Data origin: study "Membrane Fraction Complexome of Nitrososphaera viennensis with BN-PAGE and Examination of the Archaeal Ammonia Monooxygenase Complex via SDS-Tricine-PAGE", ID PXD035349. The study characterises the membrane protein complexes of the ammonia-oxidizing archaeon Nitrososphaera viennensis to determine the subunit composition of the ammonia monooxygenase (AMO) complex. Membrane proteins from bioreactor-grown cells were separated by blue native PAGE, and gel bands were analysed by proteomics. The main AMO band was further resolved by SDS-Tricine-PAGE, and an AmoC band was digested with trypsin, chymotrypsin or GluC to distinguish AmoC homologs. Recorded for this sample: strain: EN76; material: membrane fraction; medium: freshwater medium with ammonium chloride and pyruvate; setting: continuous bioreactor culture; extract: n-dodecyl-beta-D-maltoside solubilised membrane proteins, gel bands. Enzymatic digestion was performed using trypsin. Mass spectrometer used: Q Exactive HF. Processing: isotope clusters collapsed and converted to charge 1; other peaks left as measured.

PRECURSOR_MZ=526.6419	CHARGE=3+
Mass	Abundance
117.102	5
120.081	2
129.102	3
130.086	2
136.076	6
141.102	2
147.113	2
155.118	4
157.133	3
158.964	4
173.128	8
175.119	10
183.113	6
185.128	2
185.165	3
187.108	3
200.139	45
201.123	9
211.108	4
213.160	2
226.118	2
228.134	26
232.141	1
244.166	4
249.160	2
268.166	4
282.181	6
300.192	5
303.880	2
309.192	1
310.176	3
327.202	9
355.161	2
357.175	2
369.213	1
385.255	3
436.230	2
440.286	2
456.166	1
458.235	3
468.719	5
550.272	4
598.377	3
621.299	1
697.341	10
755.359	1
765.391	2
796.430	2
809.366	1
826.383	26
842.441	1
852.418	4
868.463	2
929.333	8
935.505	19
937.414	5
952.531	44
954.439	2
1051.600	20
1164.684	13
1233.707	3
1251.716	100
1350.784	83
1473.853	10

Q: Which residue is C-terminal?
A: Arginine (R)

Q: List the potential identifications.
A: NLVSIVPQEGRPLR
Probability correct: 99%

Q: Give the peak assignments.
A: 173.128 [int(SI-28)], 175.119 [y1], 183.113 [int(SI-18)], 185.165 [int(LV-28)], 187.108 [int(VS)], 200.139 [a2], 201.123 [int(SI)], 211.108 [b2-17], 213.160 [int(LV)], 226.118 [int(PQ)], 228.134 [b2], 282.181 [int(LVS-18)], 300.192 [int(LVS)], 309.192 [b3-18], 310.176 [b3-17], 327.202 [b3], 355.161 [int(PQE)], 385.255 [y3], 598.377 [y5], 935.505 [y8-17], 952.531 [y8], 1051.600 [y9], 1164.684 [y10], 1233.707 [y11-18], 1251.716 [y11], 1350.784 [y12]

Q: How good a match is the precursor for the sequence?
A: m/z (calc) = 526.6423; error = -0.7 ppm.